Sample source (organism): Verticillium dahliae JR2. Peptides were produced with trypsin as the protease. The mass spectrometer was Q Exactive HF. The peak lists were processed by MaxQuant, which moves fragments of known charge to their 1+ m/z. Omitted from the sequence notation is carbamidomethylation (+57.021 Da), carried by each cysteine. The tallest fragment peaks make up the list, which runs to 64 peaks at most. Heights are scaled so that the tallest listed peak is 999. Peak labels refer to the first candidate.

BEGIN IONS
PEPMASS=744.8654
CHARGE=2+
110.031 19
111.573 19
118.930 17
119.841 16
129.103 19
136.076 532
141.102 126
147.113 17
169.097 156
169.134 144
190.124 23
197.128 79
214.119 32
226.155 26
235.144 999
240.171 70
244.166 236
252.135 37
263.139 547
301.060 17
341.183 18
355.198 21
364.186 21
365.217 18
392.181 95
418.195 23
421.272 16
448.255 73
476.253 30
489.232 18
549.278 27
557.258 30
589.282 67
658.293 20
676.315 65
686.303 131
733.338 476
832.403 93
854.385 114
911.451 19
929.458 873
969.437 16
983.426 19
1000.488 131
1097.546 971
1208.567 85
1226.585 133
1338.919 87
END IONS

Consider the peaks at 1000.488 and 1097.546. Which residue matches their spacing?
That is a gap of 97.058, so it matches proline (P) (residue mass 97.053).

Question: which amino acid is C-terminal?
That is lysine (K).

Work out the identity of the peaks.
y(1) +K (147.113); y(2) +P (244.166); y(5) +SEE (589.282); y(6) +S (676.315); y(7) +G (733.338); y(8) +V (832.403); y(9) +P (929.458); y(10) +A (1000.488); y(11) +P (1097.546); y(11)²⁺ (549.278); y(12) +E (1226.585); b(2) +YV (263.139); b(3) +E (392.181); b(4) +P (489.232); y(1)-H2O (129.103); y(2)-H2O (226.155); y(3)-H2O (355.198); y(9)-H2O (911.451); y(12)-H2O (1208.567); a(2) (235.144); a(3) (364.186); int(PA-CO) (141.102); int(PA) (169.097); int(PV-CO) (169.134); int(PV) (197.128); int(PVGS) (341.183); int(PAPV) (365.217); int(PVGSSE) (557.258); immonium Y (136.076)

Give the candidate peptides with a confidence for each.
YVEPAPVGSSEEPK (confidence 0.99)

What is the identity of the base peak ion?
The ion a(2) gives the peak at m/z 235.144; it corresponds to the first 2 residues (YV), charge 1+, minus CO.

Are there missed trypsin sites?
Missed sites: 0.